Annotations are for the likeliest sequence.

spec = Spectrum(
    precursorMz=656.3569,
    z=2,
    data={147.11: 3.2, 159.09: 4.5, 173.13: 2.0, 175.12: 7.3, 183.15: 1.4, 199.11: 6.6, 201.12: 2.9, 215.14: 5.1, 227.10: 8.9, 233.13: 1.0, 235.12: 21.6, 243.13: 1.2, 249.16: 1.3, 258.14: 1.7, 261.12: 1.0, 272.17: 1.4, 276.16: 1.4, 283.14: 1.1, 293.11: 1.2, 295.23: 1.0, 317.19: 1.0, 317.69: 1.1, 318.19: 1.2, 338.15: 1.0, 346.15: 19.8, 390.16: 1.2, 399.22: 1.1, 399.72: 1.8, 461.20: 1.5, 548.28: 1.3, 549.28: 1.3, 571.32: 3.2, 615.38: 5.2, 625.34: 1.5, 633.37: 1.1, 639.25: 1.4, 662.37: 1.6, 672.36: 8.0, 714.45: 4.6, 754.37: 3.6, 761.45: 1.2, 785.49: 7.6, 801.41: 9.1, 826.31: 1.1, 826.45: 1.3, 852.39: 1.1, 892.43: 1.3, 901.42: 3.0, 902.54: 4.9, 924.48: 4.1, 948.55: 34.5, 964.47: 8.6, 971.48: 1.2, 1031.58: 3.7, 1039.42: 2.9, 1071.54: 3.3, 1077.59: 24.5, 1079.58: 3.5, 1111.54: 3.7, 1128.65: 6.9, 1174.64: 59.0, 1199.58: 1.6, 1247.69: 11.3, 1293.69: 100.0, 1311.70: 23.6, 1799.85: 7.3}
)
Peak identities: 175.12 y1 | 615.38 y5 | 714.45 y6 | 785.49 y7 | 948.55 y8 | 1077.59 y9 | 1174.64 y10 | 235.12 b2 | 346.15 b3-H2O | 1311.70 p | 390.16 PEY internal | 461.20 PEYA internal
Possible sequences:
1. HPEYAVS(+27.99)VLLR [0.85]
Mass error: +0.7 ppm
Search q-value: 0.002
Residues the ladder does not order: S7-L10

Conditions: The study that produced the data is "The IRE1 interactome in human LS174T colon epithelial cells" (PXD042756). Organism(s): Homo sapiens. Conditions of this sample: strain: LS174T; material: colon epithelial cell line. The enzyme used for digestion was trypsin. Instrument: Q Exactive. Fragment m/z values are singly charged equivalents where a charge could be assigned, and as recorded otherwise.